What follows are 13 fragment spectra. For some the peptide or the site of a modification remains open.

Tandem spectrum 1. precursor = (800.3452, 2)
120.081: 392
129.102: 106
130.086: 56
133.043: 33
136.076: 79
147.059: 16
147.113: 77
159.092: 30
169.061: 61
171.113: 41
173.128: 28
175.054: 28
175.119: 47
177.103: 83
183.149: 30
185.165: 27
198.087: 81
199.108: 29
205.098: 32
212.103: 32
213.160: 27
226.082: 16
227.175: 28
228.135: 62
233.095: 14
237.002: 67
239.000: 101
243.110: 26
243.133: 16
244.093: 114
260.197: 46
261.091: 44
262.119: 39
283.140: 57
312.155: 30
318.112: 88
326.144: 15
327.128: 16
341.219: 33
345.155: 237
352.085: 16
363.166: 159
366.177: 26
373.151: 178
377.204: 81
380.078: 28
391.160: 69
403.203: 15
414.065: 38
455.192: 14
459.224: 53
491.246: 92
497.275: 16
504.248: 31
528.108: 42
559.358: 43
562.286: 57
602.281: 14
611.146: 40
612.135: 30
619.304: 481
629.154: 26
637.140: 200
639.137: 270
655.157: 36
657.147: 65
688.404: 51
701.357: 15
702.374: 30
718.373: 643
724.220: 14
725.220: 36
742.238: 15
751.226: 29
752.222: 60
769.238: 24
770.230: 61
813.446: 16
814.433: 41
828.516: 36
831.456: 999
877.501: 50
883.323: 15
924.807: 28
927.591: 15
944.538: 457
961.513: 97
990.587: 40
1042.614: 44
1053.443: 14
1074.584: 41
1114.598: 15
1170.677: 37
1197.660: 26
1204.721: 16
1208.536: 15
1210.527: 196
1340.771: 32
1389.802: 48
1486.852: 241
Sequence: no reliable match

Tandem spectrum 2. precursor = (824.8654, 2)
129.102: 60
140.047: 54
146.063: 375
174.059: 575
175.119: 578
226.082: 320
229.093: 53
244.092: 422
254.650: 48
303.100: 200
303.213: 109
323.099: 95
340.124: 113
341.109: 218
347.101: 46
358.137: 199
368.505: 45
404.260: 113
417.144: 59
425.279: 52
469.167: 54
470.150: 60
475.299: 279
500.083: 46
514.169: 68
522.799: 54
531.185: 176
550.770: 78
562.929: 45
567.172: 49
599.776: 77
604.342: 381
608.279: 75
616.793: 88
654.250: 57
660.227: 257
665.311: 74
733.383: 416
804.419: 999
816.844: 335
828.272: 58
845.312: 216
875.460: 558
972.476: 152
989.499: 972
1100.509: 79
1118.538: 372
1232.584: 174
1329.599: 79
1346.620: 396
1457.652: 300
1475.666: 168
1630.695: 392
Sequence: unidentified

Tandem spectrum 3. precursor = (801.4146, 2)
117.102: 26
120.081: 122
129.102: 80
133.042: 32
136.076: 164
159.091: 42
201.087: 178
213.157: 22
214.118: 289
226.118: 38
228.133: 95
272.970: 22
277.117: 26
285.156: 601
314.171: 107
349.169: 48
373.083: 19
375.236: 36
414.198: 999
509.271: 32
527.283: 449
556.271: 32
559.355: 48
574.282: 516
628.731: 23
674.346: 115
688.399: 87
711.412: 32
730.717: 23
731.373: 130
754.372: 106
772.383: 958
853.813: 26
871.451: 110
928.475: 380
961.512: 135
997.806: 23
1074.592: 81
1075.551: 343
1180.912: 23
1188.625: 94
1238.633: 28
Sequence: none found

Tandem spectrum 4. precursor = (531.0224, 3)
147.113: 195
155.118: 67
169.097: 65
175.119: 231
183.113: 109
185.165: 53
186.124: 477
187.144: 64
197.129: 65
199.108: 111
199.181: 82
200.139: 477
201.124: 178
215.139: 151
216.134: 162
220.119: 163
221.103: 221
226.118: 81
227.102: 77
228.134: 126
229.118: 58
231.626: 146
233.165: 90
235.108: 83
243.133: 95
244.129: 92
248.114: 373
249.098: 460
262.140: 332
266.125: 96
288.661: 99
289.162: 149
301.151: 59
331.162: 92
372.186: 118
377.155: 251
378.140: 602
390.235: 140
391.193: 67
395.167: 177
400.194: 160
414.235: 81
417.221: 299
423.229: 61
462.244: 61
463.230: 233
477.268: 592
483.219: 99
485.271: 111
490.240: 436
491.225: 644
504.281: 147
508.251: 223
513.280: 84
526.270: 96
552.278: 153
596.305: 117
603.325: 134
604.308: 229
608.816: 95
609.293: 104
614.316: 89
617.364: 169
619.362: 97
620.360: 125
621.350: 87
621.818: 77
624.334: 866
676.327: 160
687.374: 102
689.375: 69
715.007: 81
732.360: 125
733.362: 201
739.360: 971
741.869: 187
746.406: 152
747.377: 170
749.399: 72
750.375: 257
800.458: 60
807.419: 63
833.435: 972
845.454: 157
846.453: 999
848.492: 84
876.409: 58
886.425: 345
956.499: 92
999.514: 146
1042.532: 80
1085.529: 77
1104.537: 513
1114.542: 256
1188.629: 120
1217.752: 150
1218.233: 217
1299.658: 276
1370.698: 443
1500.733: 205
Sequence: unidentified

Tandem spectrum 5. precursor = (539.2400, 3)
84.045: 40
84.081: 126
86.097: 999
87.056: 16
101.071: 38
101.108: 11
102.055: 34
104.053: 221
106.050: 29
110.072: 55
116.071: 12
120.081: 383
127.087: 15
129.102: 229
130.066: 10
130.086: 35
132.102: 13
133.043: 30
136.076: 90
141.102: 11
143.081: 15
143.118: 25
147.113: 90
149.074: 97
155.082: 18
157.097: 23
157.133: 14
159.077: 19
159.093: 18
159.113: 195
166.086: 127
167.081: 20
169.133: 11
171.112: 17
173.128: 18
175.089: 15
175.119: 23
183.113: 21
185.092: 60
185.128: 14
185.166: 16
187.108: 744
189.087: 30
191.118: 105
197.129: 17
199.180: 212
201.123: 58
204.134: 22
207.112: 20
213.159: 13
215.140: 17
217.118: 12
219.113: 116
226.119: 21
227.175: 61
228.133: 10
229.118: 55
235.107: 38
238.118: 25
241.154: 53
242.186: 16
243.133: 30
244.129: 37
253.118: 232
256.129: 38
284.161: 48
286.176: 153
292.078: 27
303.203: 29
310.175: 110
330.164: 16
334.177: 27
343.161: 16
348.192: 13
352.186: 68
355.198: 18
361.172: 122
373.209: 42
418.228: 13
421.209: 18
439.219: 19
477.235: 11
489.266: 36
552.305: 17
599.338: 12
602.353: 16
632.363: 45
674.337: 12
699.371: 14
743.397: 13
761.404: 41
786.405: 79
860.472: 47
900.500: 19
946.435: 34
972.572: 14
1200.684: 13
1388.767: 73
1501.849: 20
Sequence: no reliable match

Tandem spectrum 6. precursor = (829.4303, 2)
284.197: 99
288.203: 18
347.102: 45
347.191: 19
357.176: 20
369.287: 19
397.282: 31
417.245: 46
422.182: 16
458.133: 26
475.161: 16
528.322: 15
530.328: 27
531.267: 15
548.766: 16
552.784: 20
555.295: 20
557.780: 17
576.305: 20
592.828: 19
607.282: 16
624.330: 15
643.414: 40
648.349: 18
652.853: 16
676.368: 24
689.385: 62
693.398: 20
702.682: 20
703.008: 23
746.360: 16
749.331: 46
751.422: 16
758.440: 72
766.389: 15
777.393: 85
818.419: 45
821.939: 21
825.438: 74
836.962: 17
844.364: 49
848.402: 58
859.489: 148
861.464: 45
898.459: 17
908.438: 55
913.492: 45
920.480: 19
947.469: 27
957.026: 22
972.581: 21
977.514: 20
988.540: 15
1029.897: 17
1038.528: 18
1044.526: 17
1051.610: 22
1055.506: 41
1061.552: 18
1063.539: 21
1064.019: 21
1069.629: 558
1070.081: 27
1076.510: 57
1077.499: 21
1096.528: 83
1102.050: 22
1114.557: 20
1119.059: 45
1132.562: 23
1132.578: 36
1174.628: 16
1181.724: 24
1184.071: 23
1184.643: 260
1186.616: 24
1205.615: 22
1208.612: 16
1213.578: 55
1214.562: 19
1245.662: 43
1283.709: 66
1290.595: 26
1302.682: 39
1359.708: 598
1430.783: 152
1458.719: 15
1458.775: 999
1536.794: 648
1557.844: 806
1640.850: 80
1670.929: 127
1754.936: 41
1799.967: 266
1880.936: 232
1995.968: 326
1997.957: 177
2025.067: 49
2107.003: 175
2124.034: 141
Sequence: not identified

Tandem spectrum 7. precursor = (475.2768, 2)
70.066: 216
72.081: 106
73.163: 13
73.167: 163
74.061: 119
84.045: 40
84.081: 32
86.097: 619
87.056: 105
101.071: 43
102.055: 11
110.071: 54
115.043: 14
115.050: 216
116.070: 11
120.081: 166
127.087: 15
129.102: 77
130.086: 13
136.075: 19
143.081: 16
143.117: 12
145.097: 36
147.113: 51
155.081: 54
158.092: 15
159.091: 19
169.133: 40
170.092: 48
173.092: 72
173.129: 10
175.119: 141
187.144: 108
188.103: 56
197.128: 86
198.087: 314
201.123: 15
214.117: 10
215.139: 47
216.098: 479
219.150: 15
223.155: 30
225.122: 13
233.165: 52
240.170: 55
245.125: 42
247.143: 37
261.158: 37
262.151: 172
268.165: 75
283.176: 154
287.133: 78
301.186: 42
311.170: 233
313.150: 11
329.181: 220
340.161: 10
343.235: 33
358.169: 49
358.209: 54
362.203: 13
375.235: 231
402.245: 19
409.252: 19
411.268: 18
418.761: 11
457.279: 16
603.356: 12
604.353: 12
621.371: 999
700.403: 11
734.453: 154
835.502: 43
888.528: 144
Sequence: unknown

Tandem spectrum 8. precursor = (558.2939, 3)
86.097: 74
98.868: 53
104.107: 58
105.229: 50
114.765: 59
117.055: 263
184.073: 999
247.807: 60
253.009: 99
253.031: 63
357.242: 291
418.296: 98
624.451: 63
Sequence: MSGEIDPETVRVALR
Probability correct: 40%
Could also be: nothing close
Assigned peaks: 86.097 = Imm-L/I, 357.242 = y6 2+

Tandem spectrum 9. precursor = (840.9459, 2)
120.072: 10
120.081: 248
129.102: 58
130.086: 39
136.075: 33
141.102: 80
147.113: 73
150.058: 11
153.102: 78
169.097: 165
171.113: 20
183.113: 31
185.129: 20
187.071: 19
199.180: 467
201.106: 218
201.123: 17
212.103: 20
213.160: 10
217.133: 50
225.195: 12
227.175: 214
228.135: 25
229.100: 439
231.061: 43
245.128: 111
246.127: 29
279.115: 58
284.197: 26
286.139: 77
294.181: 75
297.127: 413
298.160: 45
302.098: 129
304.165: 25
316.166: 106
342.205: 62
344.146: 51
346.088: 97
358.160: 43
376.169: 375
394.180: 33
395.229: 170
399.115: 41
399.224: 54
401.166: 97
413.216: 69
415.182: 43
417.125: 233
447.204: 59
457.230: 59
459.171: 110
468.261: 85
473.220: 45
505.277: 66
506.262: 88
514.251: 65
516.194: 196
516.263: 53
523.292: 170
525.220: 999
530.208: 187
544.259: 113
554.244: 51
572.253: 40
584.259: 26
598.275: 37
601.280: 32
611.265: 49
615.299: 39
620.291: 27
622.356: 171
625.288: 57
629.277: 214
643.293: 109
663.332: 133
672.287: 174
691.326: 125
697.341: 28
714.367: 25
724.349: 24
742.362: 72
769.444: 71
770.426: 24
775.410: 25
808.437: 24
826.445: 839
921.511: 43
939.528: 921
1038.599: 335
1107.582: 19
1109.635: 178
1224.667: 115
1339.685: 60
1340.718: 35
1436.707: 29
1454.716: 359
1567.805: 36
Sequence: unidentified

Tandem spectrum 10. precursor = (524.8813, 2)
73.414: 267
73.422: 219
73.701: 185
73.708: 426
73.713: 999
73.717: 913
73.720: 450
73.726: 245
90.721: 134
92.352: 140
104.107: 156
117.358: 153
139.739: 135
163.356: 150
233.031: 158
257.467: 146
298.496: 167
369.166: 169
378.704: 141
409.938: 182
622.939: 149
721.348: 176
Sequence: no confident match

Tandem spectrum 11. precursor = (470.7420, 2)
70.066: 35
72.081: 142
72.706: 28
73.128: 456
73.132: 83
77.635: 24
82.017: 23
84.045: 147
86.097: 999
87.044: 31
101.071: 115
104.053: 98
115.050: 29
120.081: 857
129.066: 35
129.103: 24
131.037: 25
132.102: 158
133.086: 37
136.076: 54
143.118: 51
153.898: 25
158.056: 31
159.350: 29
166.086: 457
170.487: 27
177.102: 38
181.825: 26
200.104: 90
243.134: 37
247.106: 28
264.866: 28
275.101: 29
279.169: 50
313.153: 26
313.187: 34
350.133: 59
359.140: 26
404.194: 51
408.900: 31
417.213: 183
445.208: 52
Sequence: no confident match

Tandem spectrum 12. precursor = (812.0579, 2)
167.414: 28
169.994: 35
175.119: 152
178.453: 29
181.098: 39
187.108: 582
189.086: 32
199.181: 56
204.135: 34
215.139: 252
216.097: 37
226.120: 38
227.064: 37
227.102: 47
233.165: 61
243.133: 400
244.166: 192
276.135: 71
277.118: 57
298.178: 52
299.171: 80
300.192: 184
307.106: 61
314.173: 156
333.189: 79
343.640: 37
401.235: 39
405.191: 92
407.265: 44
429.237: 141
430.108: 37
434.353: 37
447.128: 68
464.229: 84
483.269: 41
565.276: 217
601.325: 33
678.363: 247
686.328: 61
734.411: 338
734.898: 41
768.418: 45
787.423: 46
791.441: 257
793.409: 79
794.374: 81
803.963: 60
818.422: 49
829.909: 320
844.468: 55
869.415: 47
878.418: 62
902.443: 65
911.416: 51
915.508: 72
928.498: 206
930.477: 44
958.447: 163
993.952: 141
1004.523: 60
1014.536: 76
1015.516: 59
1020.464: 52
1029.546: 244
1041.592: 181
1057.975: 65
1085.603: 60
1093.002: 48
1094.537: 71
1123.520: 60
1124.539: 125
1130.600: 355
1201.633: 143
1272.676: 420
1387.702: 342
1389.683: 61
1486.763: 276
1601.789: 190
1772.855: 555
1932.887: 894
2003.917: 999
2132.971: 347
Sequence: no confident match

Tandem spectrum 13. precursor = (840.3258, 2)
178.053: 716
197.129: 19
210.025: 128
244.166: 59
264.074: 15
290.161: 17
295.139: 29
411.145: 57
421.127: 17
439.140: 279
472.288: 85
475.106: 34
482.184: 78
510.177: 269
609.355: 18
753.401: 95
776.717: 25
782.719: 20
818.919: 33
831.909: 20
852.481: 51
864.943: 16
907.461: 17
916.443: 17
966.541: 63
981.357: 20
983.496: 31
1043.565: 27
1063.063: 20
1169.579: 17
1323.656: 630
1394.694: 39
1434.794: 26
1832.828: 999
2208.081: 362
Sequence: unassigned

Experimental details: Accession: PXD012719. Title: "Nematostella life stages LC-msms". Organism of origin: Nematostella vectensis. The proteins were cleaved with trypsin. Recorded on Q Exactive. Charge deconvolution was applied to those fragments whose charge was readable.